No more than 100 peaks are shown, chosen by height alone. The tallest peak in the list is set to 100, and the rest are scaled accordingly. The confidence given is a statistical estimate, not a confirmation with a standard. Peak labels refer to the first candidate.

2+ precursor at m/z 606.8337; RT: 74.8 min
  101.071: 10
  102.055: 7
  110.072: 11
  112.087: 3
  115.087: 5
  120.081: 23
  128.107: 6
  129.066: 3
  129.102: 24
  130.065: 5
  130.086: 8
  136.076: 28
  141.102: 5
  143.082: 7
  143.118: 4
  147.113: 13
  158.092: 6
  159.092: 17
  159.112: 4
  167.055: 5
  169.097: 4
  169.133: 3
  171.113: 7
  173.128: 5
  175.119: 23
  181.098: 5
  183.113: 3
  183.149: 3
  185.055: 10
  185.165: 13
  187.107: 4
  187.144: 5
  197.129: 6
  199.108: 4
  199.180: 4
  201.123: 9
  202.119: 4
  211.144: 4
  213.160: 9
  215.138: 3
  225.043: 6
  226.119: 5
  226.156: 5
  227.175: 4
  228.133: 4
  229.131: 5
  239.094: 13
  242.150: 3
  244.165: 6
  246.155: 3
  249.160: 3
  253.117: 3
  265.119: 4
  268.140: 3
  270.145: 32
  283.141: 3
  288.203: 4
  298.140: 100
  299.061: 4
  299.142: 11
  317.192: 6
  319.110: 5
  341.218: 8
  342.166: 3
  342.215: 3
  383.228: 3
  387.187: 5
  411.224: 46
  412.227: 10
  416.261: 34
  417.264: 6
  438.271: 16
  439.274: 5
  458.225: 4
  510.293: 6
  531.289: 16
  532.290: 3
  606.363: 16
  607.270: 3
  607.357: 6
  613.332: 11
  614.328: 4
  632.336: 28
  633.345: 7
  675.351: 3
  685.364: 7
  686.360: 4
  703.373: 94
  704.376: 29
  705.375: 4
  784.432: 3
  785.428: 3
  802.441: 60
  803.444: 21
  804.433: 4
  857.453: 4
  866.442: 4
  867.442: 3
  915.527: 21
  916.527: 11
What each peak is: 175.119 -> y1 +R, 246.155 -> y2 +A, 317.192 -> y3 +A, 416.261 -> y4 +V, 531.289 -> y5 +D, 632.336 -> y6 +T, 703.373 -> y7 +A, 802.441 -> y8 +V, 915.527 -> y9 +L, 185.055 -> b2 +SN[Ammonia-loss], 298.140 -> b3 +I, 411.224 -> b4 +L, 510.293 -> b5 +V, 158.092 -> y1-NH3, 229.131 -> y2-NH3, 685.364 -> y7-H2O, 784.432 -> y8-H2O, 270.145 -> a3, 383.228 -> a4, 115.087 -> int AA-CO, 143.082 -> int AA, 143.118 -> int VA-CO, 171.113 -> int VA, 185.165 -> int LV-CO, 199.180 -> int IL-CO, 213.160 -> int LV, 227.175 -> int IL, 242.150 -> int VAA, 387.187 -> int VATD, 112.087 -> imm. R-NH3, 299.142 -> b3+i, 412.227 -> b4+i, 417.264 -> y4+i, 532.290 -> y5+i, 633.345 -> y6+i, 704.376 -> y7+i, 705.375 -> y7+2i, 803.444 -> y8+i, 916.527 -> y9+i
Proposed sequence: SN[Ammonia-loss]ILVATDVAAR (confidence 70%)
Measured neutral mass: 1211.653 Da

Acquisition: The analysed material came from Drosophila melanogaster. Proteins were digested with trypsin. MS2 spectra: HCD, acquired on Q Exactive.